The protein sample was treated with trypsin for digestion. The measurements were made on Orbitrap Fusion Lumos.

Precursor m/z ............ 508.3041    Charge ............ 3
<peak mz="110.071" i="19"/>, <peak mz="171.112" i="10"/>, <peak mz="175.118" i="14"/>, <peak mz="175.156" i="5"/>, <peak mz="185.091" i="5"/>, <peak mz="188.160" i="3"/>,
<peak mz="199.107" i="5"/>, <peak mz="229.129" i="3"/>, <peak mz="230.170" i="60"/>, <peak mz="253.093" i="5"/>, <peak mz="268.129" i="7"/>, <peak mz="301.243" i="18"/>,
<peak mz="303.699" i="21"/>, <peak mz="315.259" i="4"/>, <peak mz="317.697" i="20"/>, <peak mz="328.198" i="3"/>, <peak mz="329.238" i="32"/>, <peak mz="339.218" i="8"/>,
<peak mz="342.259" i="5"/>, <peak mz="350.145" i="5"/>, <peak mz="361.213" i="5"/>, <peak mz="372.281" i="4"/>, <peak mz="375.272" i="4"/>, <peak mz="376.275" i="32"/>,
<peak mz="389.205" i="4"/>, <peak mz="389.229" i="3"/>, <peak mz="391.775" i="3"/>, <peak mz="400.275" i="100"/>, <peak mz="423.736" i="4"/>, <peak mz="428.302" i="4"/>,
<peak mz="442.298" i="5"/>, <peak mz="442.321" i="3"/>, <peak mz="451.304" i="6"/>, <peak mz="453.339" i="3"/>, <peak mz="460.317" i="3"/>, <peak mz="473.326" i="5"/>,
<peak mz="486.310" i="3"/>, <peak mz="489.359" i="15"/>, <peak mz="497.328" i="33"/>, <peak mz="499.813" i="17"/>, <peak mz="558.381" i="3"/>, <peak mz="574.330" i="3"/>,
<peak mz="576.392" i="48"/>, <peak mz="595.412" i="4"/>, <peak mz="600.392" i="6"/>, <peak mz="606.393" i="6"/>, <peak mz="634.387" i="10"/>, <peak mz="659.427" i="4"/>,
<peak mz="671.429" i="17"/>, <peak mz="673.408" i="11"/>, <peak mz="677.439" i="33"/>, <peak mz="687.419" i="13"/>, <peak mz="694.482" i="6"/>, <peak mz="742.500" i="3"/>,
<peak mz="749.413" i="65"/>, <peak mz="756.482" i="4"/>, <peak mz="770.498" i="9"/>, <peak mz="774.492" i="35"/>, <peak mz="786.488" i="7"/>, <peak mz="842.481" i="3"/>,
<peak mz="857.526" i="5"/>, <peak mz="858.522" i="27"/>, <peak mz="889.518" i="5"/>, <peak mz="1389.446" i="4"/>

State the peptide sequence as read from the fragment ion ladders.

The precursor ion at m/z 508.3041 carries charge 3+, so its neutral mass is 1521.890 Da.

Start at 19.018 (water plus a proton) and follow the y series from the C-terminus:
y1 376.275: +357.257 = K(+229.16)
y2 489.359: +113.084 = L/I
y3 576.392: +87.033 = S
y4 677.439: +101.047 = T
y5 774.492: +97.053 = P
y6 889.518: +115.026 = D
End of the y ladder to MH+: 633.38 = a gap of unknown composition

b ladder from the N-terminus, baseline proton = 1.007:
b1 329.238: +328.231 = V with the terminal +229.16
b2 400.275: +71.037 = A
b3 497.328: +97.053 = P
b4 634.387: +137.059 = H
b5 749.413: +115.026 = D

This spectrum was matched to [+229.1629]-VAPHDPTSLK[+229.1629], which has a computed mass of 1521.892 Da. The mass differences alone cannot distinguish L from I.

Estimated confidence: firm
Peak assignments:
y1	376.275
y2	489.359
y3	576.392
y4	677.439
y5	774.492
y6	889.518
b1	329.238
b2	400.275
b3	497.328
b4	634.387
b4 2+	317.697
b5	749.413
b6 2+	423.736
y3-H2O	558.381
y4-H2O	659.427
y5-H2O	756.482
a1	301.243
a2	372.281
a4	606.393
PT-CO internal	171.112
PT internal	199.107
HD internal	253.093
PHD internal	350.145
imm. H	110.071
whole tag	230.170